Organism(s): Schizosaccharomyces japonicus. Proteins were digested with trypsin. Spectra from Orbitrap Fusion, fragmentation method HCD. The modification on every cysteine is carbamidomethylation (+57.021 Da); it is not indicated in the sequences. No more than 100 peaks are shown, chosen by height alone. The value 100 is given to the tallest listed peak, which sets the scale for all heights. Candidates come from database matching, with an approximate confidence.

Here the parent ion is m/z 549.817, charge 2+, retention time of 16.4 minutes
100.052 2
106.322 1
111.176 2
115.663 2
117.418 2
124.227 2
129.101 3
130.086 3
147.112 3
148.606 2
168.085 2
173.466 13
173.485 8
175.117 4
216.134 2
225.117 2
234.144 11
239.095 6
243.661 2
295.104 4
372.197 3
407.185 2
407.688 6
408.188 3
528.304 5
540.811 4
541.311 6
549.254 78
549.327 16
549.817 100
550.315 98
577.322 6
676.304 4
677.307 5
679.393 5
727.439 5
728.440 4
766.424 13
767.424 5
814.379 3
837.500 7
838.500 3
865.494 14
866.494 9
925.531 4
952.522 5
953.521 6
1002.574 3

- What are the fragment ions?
  y1-NH3: 130.086
y1: 147.112
y2-H2O: 216.134
y2: 234.144
b3: 372.197
precursor-H2O(2+): 540.811
precursor-NH3(2+): 541.311
precursor(2+): 549.817
precursor(2+) isotope: 550.315
b6: 679.393
y7: 727.439
y7 isotope: 728.440
b7: 766.424
b7 isotope: 767.424
a8: 837.500
a8 isotope: 838.500
b8: 865.494
b8 isotope: 866.494
b9: 952.522

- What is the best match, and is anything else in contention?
  TNRPPISVSK
ID confidence: firm

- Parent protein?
  60S ribosomal protein L18 (rpl18a, B6K0N9), residues 56 to 65; number of other genes with the same peptide: 1.

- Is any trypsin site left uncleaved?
  Missed sites: 0.

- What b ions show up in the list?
  b3, b6, b7, b8 and b9.

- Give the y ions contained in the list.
  y1, y2 and y7.